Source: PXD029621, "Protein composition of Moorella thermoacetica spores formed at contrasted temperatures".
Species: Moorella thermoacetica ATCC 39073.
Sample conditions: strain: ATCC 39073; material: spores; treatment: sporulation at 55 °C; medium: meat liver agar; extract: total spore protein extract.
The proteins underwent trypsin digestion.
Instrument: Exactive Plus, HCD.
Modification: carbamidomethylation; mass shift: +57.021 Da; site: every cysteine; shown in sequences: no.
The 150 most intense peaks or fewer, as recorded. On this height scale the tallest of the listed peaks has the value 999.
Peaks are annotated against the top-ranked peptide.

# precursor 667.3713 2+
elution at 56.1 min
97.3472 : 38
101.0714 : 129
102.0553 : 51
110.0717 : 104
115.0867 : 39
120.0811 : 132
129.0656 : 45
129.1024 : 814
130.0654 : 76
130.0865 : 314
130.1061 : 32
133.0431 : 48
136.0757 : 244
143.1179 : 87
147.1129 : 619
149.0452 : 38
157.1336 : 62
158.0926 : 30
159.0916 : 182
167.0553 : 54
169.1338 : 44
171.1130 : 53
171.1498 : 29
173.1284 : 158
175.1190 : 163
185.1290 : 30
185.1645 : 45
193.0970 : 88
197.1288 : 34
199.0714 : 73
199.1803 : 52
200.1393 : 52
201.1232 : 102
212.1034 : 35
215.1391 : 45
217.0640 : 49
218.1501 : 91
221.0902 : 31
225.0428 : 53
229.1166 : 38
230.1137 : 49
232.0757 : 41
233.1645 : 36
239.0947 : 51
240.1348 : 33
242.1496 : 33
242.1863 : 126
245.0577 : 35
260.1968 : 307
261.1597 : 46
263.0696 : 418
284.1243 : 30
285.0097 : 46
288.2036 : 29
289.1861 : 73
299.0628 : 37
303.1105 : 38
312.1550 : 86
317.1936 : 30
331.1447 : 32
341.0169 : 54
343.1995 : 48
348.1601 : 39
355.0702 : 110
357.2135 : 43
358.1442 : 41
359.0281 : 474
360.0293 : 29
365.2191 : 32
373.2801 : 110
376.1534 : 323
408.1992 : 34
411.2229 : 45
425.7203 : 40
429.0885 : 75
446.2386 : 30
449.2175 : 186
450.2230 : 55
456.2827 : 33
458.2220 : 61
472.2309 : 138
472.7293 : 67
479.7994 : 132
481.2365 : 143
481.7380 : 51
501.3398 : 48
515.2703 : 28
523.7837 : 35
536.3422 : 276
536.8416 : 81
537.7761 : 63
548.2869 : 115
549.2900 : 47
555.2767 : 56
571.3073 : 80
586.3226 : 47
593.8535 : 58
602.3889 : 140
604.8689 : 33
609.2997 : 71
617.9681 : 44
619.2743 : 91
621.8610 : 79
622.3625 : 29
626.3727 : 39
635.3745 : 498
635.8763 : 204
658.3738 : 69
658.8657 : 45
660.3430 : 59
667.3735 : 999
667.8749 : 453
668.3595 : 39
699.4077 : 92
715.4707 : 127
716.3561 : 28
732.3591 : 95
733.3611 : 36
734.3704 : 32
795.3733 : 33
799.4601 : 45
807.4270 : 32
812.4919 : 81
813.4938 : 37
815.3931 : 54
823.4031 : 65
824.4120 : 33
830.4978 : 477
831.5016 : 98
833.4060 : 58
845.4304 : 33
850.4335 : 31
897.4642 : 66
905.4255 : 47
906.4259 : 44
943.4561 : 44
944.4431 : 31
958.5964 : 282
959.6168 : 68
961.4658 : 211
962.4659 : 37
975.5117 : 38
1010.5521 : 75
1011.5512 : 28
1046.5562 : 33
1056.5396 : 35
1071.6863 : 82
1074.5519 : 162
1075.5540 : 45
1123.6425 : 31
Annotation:
m/z 667.37: precursor++
m/z 129.10: y1-H2O+
m/z 147.11: y1+
m/z 635.37: precursor-CH4SO++
m/z 830.50: y7+
m/z 667.87: precursor++ isotope
m/z 263.07: b2+
m/z 376.15: b3+
m/z 130.09: y1-NH3+
m/z 260.20: y2+
m/z 958.60: y8+
m/z 536.34: y9++
m/z 961.47: b8+
m/z 635.88: precursor-CH4SO++ isotope
m/z 1074.55: b9+
m/z 481.24: b8++
m/z 602.39: y5+
m/z 472.23: b8-H2O++
m/z 479.80: y8++
m/z 101.07: immonium Q
m/z 715.47: y6+
m/z 242.19: y2-H2O+
m/z 373.28: y3+
m/z 201.12: internal DL-CO
m/z 831.50: y7+ isotope
m/z 732.36: b6+
m/z 619.27: b5+
m/z 312.16: b3-CH4SO+
m/z 1071.69: y9+
m/z 812.49: y7-H2O+
m/z 536.84: y9++ isotope
m/z 1010.55: b9-CH4SO+
m/z 199.07: b2-CH4SO+
m/z 658.37: precursor-H2O++
m/z 472.73: b8-H2O++ isotope
m/z 897.46: b8-CH4SO+
m/z 537.78: b9++
m/z 458.22: internal DITQ
m/z 833.41: b7+
m/z 593.85: y10++
m/z 555.28: b5-CH4SO+
m/z 815.39: b7-H2O+
m/z 481.74: b8++ isotope
m/z 230.11: internal TQ
m/z 343.20: internal ITQ
m/z 501.34: y4+
m/z 658.87: precursor-NH3++
m/z 1075.55: b9+ isotope
m/z 215.14: internal IT
m/z 943.46: b8-H2O+
m/z 357.21: internal DLK
m/z 358.14: b3-H2O+
m/z 348.16: a3+
m/z 668.36: b6-CH4SO+
m/z 229.12: internal DL
m/z 813.49: y7-H2O+ isotope
m/z 962.47: b8+ isotope
m/z 733.36: b6+ isotope
m/z 245.06: b2-H2O+
m/z 1056.54: b9-H2O+
m/z 212.10: internal TQ-H2O
m/z 408.20: b7-H2O++
m/z 197.13: internal IT-H2O
m/z 456.28: internal ITQL
m/z 242.15: internal QL
m/z 1046.56: a9+
m/z 734.37: b6+ 2nd isotope
m/z 130.11: y1-H2O+ isotope
m/z 944.44: b8-NH3+
m/z 1123.64: b10-CH4SO+
m/z 1011.55: b9-CH4SO+ isotope
What it could be:
- M(ox)DLKDITQLIK, almost certain
PTMs: oxidation on M1
Formula: C58H104N14O19S
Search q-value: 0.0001
Order not shown by the fragments: none